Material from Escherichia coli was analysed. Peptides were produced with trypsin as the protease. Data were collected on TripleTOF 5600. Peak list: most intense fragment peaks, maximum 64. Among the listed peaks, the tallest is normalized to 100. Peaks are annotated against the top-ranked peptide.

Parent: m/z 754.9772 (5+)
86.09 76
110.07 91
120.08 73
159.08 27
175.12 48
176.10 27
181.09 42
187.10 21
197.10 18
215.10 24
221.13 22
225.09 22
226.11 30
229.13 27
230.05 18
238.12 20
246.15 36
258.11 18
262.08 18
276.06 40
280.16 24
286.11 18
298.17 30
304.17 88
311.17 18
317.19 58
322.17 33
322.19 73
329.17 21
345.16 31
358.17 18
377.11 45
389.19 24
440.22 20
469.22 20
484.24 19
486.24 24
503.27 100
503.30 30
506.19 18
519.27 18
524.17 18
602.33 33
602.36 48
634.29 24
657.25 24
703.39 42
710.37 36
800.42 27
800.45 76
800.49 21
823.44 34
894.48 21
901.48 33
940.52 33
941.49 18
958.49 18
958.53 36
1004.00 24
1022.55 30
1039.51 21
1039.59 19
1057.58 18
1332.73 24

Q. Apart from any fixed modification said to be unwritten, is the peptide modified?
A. Yes, carbamidomethylation on C23.

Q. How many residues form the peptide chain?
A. It contains 34 residues.

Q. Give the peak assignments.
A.
ion	m/z
immonium L/I	86.09
y1	175.12
y2-NH3	229.13
y2	246.15
internal C[Carbamidomethyl]D	276.06
internal PTV	298.17
b3-H2O	304.17
y3	317.19
b3	322.19
internal TC[Carbamidomethyl]D	377.11
y4-NH3	486.24
y4	503.27
y5	602.33
y6	703.39
b6	710.37
y7	800.45
b7	823.44
b8	894.48
y8	901.48
y9-NH3	941.49
y9	958.53
b18^2	1004.00
b9	1022.55
b19^2	1039.51
y10-H2O	1039.59
y10	1057.58

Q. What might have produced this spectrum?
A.
- AIHPQYLAQQISHFAADDAIFTC[Carbamidomethyl]DVGTPTVWAAR [almost certain, 99%]